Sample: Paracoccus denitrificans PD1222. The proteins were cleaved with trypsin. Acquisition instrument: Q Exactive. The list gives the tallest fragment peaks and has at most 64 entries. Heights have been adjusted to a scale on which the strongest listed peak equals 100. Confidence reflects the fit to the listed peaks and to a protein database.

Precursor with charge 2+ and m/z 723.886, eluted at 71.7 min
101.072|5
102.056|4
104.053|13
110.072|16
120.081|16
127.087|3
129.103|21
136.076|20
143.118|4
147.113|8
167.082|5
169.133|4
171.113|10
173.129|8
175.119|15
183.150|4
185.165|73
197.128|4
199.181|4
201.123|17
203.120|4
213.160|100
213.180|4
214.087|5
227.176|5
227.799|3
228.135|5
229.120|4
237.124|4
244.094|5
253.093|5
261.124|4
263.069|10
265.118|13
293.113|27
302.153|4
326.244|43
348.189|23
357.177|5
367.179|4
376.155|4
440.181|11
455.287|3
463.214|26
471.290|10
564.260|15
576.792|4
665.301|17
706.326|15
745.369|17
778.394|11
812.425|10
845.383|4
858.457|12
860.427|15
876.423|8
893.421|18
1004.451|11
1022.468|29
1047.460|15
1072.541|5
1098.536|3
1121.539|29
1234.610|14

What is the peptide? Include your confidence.
VLLVEDLTTDGGSK
ID confidence: firm

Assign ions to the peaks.
213.160 is b2 | 185.165 is a2 | 326.244 is b3 | 1022.468 is y10 | 1121.539 is y11 | 463.214 is y5 | 348.189 is y4 | 129.103 is y1-H2O | 893.421 is y9 | 201.123 is internal VE-CO | 665.301 is y7 | 564.260 is y6 | 1234.610 is y12 | 778.394 is y8 | 1004.451 is y10-H2O | 147.113 is y1 | 227.176 is internal LL | 102.056 is E immonium | 229.120 is internal VE | 199.181 is internal LL-CO | 455.287 is internal LLVE

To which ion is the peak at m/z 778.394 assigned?
At m/z 778.394: y8, corresponding to the last 8 residues (LTTDGGSK), charge 1+.

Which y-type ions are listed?
y1, y4, y5, y6, y7, y8, y9, y10, y11 and y12.

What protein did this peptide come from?
Orotate phosphoribosyltransferase (pyrE, A1BAI8), residues 128 to 141.

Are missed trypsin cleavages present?
No.